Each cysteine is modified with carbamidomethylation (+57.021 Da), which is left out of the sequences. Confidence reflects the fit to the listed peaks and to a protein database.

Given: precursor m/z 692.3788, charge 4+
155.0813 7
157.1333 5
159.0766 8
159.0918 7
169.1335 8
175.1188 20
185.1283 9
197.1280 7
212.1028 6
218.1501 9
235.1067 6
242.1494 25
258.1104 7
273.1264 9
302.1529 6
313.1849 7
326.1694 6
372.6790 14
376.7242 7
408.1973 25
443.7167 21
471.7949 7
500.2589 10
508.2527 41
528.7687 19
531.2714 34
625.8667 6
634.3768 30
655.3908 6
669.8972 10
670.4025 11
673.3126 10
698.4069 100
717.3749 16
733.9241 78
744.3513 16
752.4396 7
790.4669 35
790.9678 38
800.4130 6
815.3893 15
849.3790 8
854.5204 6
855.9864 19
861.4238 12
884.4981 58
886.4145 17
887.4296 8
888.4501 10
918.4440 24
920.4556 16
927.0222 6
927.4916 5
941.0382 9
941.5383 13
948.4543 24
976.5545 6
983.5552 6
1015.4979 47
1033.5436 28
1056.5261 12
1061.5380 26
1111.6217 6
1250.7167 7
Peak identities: 175.1188 y1, 471.7949 y8^2, 634.3768 y11^2, 669.8972 y12^2, 698.4069 y13^2, 733.9241 y14^2, 790.4669 y15^2, 855.9864 y16^2, 884.4981 y17^2, 941.0382 y18^2, 976.5545 y19^2, 242.1494 b2, 313.1849 b3, 673.3126 b7, 744.3513 b8, 815.3893 b9, 1056.5261 b12, 1250.7167 y11-NH3, 625.8667 y11-NH3^2, 157.1333 int AL-CO, 159.0766 int AS, 169.1335 int PV-CO, 185.1283 int AL, 197.1280 int PV, 258.1104 int DAA, 302.1529 int LGM, 326.1694 int PVE, 670.4025 y12^2 iso1, 790.9678 y15^2 iso1, 941.5383 y18^2 iso1
Rank 1: IQASSDAAAALGMLAGAPVELNVTALRR
Estimated probability: 99%
Elemental formula: C118H204N36O38S; Bond coverage: 15 of 27; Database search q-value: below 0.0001; Species: Ruegeria pomeroyi; Observed mass: 2765.486 Da

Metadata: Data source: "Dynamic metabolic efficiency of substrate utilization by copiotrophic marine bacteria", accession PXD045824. The study's record names Alteromonas macleodii and Ruegeria pomeroyi DSS-3. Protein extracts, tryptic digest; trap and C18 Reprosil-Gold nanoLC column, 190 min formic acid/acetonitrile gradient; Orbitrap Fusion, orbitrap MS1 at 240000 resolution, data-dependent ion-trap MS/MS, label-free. Sample conditions: strain: DSS-3; material: cells; medium: glucose + acetate. Cleaved with trypsin. Source instrument: Orbitrap Fusion.